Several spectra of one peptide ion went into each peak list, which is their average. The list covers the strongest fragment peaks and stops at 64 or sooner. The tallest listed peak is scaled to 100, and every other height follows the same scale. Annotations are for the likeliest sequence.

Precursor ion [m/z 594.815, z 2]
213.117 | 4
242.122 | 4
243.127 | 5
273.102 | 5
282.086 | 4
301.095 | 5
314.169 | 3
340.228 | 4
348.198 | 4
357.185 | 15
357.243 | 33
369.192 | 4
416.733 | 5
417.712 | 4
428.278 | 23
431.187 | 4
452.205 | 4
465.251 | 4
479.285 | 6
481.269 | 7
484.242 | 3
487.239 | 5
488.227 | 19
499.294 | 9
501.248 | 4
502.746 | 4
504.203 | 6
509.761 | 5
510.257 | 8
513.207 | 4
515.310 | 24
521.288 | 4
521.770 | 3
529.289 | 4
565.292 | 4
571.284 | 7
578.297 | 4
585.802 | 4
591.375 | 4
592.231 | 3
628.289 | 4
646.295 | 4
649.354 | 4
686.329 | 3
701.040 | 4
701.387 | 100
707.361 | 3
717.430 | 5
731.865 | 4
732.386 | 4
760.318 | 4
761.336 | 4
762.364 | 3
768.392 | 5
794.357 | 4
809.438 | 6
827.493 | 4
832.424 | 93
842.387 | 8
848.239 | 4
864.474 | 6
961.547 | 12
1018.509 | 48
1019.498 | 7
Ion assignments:
357.24	y3+ +PLK
428.28	y4+ +A
515.31	y5+ +S
701.39	y6+ +W
832.42	y7+ +M
1018.51	y8+ +W
509.76	y8++
357.19	b3+ +GLW
488.23	b4+ +M
761.34	b6+ +WS
340.23	y3-NH3+
501.25	y8-NH3++
585.80	parent-H2O++
504.20	internal-WMW
1019.50	y8+ M+1
Candidates:
- GLWMWSAPLK, 0.99
Mods: none | Molecular formula: C58H85N13O12S | Theoretical neutral mass: 1187.6161 Da | Order not shown by the fragments: G1-L2, P8-K10

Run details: The sample originates from Zea mays. Fragmentation method: CID.